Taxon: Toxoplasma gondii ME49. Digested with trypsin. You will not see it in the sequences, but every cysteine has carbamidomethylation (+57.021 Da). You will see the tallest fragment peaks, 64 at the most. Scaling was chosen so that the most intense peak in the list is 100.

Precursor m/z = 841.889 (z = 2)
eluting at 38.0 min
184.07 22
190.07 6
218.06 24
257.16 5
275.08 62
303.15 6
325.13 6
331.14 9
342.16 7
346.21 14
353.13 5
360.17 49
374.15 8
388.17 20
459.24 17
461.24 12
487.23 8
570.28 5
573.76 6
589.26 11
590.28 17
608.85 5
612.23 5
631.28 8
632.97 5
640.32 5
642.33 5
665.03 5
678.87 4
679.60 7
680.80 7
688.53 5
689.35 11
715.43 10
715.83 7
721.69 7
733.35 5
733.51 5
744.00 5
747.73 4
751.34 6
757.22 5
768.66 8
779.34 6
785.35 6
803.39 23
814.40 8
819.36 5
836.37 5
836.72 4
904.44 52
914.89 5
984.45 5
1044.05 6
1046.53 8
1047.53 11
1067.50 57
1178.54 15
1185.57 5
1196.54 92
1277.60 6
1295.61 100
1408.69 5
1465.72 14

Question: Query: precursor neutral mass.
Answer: First m/z − 1.00728, then × 2: 1681.763 Da.

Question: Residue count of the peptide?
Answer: A total of 15 residues.

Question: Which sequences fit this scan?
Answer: GCGIVEYTNVEDAQK
Confidence in the match: 99%

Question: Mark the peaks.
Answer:
a2+: 190.07
b2+: 218.06
y2-H2O+: 257.16
b3+: 275.08
int(CGI): 331.14
y3+: 346.21
a4+: 360.17
b4+: 388.17
a5+: 459.24
y4+: 461.24
b5+: 487.23
y5+: 590.28
y6+: 689.35
a7+: 751.34
b7+: 779.34
y7+: 803.39
y8+: 904.44
y9+: 1067.50
y10-H2O+: 1178.54
y10+: 1196.54
y11-H2O+: 1277.60
y11+: 1295.61
y12+: 1408.69
y13+: 1465.72

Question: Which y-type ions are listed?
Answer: y3, y4, y5, y6, y7, y8, y9, y10, y11, y12 and y13.